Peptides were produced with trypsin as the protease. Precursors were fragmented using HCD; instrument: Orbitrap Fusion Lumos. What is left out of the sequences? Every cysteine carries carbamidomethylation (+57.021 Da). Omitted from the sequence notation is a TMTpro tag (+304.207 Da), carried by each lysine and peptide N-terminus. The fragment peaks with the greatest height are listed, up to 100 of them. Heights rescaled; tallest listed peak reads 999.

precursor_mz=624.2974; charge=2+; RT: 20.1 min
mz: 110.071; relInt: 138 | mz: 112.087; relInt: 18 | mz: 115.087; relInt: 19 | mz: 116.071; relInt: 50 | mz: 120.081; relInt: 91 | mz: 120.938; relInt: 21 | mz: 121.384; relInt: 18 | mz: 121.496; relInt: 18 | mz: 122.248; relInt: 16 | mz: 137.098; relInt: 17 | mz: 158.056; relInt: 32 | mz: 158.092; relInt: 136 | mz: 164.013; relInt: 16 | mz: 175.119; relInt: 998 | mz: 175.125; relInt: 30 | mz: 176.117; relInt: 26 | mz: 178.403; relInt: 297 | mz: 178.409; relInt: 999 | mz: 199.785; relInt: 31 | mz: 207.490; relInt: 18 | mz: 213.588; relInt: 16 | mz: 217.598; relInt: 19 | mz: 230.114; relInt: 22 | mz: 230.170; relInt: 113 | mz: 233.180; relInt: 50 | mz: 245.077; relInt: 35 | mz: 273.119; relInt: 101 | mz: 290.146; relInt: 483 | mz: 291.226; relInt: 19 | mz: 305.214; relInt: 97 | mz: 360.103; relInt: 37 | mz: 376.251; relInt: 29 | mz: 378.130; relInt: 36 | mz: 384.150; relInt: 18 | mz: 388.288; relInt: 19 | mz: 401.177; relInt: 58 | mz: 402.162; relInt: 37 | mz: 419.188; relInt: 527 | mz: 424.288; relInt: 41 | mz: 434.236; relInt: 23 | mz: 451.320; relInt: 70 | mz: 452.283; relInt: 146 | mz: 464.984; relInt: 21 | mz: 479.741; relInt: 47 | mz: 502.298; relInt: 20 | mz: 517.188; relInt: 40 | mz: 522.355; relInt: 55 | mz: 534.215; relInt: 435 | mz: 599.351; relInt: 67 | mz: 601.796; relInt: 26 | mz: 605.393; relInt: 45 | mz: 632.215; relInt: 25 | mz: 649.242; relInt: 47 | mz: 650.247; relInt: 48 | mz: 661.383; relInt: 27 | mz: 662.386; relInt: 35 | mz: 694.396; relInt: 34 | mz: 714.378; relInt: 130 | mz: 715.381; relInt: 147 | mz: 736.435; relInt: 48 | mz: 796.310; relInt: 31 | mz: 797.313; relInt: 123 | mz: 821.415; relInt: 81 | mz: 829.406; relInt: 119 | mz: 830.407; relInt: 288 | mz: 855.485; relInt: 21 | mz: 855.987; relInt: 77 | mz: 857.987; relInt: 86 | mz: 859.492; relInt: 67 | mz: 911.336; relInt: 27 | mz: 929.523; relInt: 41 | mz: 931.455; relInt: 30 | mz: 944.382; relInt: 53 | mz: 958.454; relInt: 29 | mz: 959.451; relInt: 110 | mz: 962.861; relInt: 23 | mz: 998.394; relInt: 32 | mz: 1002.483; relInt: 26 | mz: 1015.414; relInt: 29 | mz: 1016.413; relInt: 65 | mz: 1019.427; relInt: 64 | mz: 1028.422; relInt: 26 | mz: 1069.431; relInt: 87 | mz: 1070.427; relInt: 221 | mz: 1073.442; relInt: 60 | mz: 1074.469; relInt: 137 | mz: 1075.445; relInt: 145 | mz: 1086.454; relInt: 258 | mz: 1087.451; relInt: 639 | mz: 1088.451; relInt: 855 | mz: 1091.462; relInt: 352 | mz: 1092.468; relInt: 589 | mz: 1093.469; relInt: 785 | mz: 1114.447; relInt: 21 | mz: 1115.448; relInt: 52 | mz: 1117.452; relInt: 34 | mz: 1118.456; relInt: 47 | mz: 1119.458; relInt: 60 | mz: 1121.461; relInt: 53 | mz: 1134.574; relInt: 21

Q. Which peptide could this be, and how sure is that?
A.
1. FFDDEDR	confident

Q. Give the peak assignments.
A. imm R-NH3 = 112.087; imm F = 120.081; y1-NH3 = 158.092; y1 = 175.119; y2-NH3 = 273.119; y2 = 290.146; cleaved tag = 305.214; internal-DDE = 360.103; internal-FDD = 378.130; y3-H2O = 401.177; y3-NH3 = 402.162; y3 = 419.188; a1 = 424.288; b1 = 452.283; y4-NH3 = 517.188; y4 = 534.215; b2 = 599.351; y5-NH3 = 632.215; y5 = 649.242; b3 = 714.378; y6 = 796.310; b4 = 829.406; b5 = 958.454

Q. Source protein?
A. Nucleoprotein TPR (TPR, P12270), residues 2126 to 2132.

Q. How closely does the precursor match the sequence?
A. From the calculated m/z, 624.2968, an error of +0.9 ppm follows.

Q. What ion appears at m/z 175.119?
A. That's y1 at m/z 175.119, in other words the last residue (R), charge 1+.

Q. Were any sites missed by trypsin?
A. Missed cleavages: none.